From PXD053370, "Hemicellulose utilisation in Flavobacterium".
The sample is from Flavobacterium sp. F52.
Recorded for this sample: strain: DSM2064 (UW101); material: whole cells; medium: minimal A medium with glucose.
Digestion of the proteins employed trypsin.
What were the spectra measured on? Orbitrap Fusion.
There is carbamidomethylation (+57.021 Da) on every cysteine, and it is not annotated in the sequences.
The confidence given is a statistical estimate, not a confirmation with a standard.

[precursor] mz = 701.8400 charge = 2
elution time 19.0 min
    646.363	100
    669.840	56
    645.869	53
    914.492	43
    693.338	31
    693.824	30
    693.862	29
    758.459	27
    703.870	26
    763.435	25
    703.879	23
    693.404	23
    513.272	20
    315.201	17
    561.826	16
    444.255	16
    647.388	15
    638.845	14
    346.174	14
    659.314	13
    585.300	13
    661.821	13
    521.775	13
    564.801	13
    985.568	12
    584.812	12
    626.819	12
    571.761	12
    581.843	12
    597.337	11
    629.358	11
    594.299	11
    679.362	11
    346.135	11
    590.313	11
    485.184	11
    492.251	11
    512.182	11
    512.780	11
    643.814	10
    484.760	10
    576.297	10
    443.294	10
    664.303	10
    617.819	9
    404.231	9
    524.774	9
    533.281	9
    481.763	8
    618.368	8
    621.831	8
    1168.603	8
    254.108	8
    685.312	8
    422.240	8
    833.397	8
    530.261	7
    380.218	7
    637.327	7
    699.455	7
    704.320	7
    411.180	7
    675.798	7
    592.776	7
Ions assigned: 422.240 y_3+ | 763.435 y_6+ | 1168.603 y_9+ | 584.812 y_9++ | 512.182 b_4+ | 404.231 y_3-H2O+ | 576.297 y_9-NH3++ | 669.840 prec-CH4SO++ | 693.338 prec-NH3++
Peptide candidates: {"SM[+15.9949]NYQLDLM[+15.9949]KK": "fairly high"}
Modifications: oxidation on M2 and oxidation on M9
Chemical formula: C59H99N15O20S2
Intensity explained: 17%
Cleavages seen: 4 of 10
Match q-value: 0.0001
Probably co-isolated: IPAHNIPAFKPAK/2 at m/z 702.41, with 315.201 y_3+ | 533.281 b_5+ | 646.363 b_6+ | 758.459 y_7+